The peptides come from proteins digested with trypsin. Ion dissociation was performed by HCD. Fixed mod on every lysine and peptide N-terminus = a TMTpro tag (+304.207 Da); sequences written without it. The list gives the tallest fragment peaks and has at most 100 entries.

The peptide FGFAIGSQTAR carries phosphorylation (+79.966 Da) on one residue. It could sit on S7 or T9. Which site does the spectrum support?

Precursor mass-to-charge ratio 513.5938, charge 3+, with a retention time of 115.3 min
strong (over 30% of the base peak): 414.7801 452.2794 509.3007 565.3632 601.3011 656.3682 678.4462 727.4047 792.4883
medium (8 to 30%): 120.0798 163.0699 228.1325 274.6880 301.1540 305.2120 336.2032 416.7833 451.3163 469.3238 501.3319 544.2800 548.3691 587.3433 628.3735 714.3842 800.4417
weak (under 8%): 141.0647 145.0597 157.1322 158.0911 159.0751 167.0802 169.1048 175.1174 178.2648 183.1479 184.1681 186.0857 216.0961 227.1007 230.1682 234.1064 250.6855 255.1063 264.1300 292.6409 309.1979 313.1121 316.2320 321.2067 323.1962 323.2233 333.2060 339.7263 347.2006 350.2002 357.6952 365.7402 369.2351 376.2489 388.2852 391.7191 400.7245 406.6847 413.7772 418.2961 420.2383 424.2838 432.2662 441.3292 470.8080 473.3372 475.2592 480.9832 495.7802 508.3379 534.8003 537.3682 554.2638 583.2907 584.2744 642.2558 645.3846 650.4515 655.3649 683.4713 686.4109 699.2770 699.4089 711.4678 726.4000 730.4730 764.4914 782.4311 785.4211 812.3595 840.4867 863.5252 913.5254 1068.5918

Agreement with y3+ at 347.2006 and y4+ at 475.2592 is found for S7 but not for T9. The modified residue is S7: FGFAIGS(+79.97)QTAR.

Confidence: 99%
Annotated peaks: 175.1174 (y1+) | 347.2006 (y3+) | 475.2592 (y4+) | 642.2558 (y5+) | 699.2770 (y6+) | 812.3595 (y7+) | 406.6847 (y7++) | 452.2794 (b1+) | 509.3007 (b2+) | 656.3682 (b3+) | 727.4047 (b4+) | 840.4867 (b5+) | 158.0911 (y1-NH3+) | 544.2800 (y5-H3PO4+) | 601.3011 (y6-H3PO4+) | 301.1540 (y6-H3PO4++) | 714.3842 (y7-H3PO4+) | 357.6952 (y7-H3PO4++) | 785.4211 (y8-H3PO4+) | 424.2838 (a1+) | 628.3735 (a3+) | 699.4089 (a4+) | 120.0798 (immonium F) | 305.2120 (cleaved tag)